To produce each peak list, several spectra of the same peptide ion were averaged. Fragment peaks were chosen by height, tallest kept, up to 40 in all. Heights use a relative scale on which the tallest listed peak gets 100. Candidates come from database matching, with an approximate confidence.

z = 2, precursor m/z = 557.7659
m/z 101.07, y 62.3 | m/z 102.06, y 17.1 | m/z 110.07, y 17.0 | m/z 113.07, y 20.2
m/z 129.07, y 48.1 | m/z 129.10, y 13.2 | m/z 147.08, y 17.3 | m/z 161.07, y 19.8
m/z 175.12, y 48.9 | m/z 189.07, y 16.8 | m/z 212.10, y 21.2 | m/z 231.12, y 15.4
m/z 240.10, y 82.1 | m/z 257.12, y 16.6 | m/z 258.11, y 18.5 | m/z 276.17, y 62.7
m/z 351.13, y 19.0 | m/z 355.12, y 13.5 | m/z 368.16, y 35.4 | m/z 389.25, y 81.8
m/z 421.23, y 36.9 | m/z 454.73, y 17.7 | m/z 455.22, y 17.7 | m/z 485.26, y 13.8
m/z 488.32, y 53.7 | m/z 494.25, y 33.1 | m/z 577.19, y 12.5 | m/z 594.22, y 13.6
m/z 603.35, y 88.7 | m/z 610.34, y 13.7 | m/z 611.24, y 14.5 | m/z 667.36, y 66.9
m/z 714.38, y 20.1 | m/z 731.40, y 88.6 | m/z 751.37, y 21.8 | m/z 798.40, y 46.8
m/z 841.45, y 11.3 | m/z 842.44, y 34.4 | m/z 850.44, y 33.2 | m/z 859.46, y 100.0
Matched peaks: 175.12: y1 +R, 610.34: y6, 667.36: y7 +G, 798.40: y8 +M, 189.07: b2 +GM, 455.22: y9-NH3++, 161.07: a2, 101.07: Imm-Q, 110.07: Imm-H
Suggested sequence: GMQMGGAAVHR (confidence 0.99)
PTMs: none; Elemental formula: C44H75N17O13S2; Calculated mass: 1113.5172 Da; Matched intensity: 22%

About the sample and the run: The specimen is from Escherichia coli. For these spectra the fragmentation method was HCD.